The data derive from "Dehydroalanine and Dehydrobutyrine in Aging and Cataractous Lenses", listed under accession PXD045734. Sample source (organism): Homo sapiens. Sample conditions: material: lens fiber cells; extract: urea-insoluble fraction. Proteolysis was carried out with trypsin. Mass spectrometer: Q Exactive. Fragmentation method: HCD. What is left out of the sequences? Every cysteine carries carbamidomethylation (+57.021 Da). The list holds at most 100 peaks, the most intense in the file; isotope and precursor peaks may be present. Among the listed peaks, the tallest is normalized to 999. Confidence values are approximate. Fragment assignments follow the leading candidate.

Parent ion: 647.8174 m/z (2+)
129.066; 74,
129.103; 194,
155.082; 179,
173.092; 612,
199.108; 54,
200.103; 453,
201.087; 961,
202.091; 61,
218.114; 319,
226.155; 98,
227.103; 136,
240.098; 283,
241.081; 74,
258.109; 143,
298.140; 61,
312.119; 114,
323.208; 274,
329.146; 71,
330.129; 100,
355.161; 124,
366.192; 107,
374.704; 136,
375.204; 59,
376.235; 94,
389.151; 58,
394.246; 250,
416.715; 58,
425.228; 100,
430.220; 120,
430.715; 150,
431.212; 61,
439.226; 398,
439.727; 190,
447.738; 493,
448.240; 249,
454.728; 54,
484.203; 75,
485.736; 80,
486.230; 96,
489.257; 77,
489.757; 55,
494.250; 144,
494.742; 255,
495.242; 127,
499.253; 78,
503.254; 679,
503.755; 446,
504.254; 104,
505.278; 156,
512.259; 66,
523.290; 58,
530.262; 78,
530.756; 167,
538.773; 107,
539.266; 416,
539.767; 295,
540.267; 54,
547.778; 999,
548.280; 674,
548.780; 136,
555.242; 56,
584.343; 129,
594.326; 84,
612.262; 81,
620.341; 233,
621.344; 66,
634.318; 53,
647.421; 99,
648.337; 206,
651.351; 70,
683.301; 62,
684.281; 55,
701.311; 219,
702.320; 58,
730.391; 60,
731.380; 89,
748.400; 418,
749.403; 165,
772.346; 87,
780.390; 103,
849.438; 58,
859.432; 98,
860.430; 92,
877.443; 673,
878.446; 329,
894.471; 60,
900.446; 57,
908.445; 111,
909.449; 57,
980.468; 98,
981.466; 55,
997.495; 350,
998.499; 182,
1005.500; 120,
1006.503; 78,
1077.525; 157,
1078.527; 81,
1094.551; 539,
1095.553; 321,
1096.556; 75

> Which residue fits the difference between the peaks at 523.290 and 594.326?
Here the gap is 71.036, a match for alanine (A) with its residue mass of 71.037.

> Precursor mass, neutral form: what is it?
The neutral mass is 1293.620 Da, from (m/z − 1.00728) × 2.

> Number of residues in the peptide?
Length: 12 residues.

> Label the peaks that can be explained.
a2 at 173.09 | internal EP-CO at 199.11 | y2-H2O at 200.10 | b2 at 201.09 | b2 iso1 at 202.09 | y2 at 218.11 | internal PK at 226.16 | internal EP at 227.10 | internal EQ-H2O at 240.10 | internal EQ at 258.11 | b3 at 298.14 | internal PPK at 323.21 | y3-H2O at 329.15 | y3-NH3 at 330.13 | internal PEQ at 355.16 | internal PPKA at 394.25 | internal PEQE at 484.20 | y9++ at 499.25 | b5-H2O at 505.28 | b5 at 523.29 | b10-H2O++ at 530.26 | b10-NH3++ at 530.76 | y10-H2O++ at 538.77 | b10++ at 539.27 | b10++ iso1 at 539.77 | b10++ iso2 at 540.27 | y10++ at 547.78 | y10++ iso1 at 548.28 | y10++ iso2 at 548.78 | b6 at 594.33 | internal PEQEQ at 612.26 | internal PPKAPE at 620.34 | internal PPKAPE iso1 at 621.34 | internal PKAPEQ at 651.35 | y6-H2O at 683.30 | y6-NH3 at 684.28 | y6 at 701.31 | y6 iso1 at 702.32 | y7 at 772.35 | y8 at 900.45 | y9-NH3 at 980.47 | y9-NH3 iso1 at 981.47 | y9 at 997.50 | y9 iso1 at 998.50 | b10 at 1077.53 | b10 iso1 at 1078.53 | y10 at 1094.55 | y10 iso1 at 1095.55 | y10 iso2 at 1096.56

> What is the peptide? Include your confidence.
AEPPKAPEQEQA
Certainty: very strong